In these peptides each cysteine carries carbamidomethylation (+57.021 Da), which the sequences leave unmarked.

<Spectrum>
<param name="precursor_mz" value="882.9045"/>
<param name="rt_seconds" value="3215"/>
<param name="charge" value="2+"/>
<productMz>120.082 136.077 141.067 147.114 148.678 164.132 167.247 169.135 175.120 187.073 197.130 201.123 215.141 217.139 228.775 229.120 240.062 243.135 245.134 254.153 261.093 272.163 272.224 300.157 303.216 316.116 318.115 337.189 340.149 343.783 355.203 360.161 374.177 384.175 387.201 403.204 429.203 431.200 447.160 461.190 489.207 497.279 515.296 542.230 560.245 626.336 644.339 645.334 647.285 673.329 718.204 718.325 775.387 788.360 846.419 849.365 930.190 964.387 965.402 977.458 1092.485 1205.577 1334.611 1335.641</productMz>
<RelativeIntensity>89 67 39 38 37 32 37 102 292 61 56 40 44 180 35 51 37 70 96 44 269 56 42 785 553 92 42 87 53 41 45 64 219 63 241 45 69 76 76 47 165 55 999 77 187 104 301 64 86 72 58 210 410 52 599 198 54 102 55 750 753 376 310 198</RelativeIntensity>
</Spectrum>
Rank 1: ADLMELDMAMEPDRK
Confidence: near certain
Modified residues: none
Calculated monoisotopic mass: 1763.7892 Da
Error: +3.0 ppm
Share of listed intensity explained: 75%
Backbone bonds with an ion: 12 of 14
Organism: Homo sapiens
Observed mass: 1763.794 Da
Fragment assignments:
* 147.114 = y1
* 187.073 = b2
* 201.123 = internal-DL-28
* 215.141 = internal-EL-28
* 217.139 = internal-LM-28
* 229.120 = internal-DL
* 243.135 = internal-EL
* 245.134 = internal-LM
* 261.093 = internal-ME
* 272.163 = a3
* 300.157 = b3
* 303.216 = y2
* 318.115 = internal-DMA
* 360.161 = internal-DLM
* 374.177 = internal-LME
* 403.204 = a4
* 431.200 = b4
* 489.207 = internal-DLME
* 497.279 = y4-18
* 515.296 = y4
* 542.230 = b5-18
* 560.245 = b5
* 626.336 = y5-18
* 644.339 = y5
* 645.334 = a6
* 673.329 = b6
* 775.387 = y6
* 788.360 = b7
* 846.419 = y7
* 977.458 = y8
* 1092.485 = y9
* 1205.577 = y10
* 1334.611 = y11

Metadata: organism=Homo sapiens. MS/MS fragmentation: HCD.